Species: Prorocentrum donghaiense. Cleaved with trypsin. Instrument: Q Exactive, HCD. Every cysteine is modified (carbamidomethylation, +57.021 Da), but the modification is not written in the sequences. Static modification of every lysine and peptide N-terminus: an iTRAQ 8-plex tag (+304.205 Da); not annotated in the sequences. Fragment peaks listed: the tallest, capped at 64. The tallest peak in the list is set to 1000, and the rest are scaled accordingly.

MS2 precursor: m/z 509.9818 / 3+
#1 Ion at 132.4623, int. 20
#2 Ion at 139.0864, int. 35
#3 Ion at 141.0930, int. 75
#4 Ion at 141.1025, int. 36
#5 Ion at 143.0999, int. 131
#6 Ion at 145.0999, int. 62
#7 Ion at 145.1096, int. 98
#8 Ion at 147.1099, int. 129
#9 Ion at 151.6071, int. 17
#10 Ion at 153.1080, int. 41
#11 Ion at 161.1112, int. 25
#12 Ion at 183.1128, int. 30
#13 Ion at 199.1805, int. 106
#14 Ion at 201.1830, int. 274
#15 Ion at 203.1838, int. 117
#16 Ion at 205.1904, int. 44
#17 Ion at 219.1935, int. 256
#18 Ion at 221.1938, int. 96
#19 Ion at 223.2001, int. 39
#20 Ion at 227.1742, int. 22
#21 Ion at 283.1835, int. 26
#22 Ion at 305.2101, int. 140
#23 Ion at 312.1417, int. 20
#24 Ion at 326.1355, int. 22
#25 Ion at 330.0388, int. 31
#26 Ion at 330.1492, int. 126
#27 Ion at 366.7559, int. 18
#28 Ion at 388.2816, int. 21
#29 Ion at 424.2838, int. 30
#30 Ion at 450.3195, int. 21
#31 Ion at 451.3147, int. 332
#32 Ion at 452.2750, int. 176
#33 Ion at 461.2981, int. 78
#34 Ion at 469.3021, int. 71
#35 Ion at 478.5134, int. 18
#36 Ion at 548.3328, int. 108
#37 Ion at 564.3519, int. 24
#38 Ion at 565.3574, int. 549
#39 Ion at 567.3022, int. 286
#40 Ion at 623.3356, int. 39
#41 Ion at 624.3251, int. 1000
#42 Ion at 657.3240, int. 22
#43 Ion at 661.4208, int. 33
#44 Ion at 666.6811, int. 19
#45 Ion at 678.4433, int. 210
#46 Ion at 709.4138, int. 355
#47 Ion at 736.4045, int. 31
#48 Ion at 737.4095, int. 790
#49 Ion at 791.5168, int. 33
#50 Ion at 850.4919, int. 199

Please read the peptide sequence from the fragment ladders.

From precursor m/z 509.9818 and charge 3+, the neutral mass comes to 1526.924 Da.

y ladder, read from the C-terminal end, beginning with water plus a proton (19.018):
y1 451.3147: +432.2969 = K(+304.21)
y2 565.3574: +114.0427 = N
y3 678.4433: +113.0859 = L/I
y4 791.5168: +113.0735 = L/I
From the final y ion to the whole peptide (MH+): 736.41 = a gap that this step does not resolve

b series | from N-terminus | start H+ (1.007):
b1 452.2750: +451.2677 = F with the terminal +304.21
b2 567.3022: +115.0272 = D
b3 624.3251: +57.0229 = G
b4 737.4095: +113.0844 = L/I
b5 850.4919: +113.0824 = L/I
MH+ less water exceeds the last b ion by 659.43, corresponding to a gap that this step does not resolve

This spectrum was matched to FDGIILNK, which has a computed mass of 1526.928 Da. Telling L from I takes more than these masses.

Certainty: secure
Fragment assignments: 624.3251 b3; 737.4095 b4; 565.3574 y2; 709.4138 a4; 451.3147 y1; 567.3022 b2; 678.4433 y3; 850.4919 b5; 452.2750 b1; 305.2101 intact tag; 548.3328 y2-NH3; 199.1805 II-CO internal; 661.4208 y3-NH3; 791.5168 y4; 424.2838 a1; 283.1835 y2++; 227.1742 II internal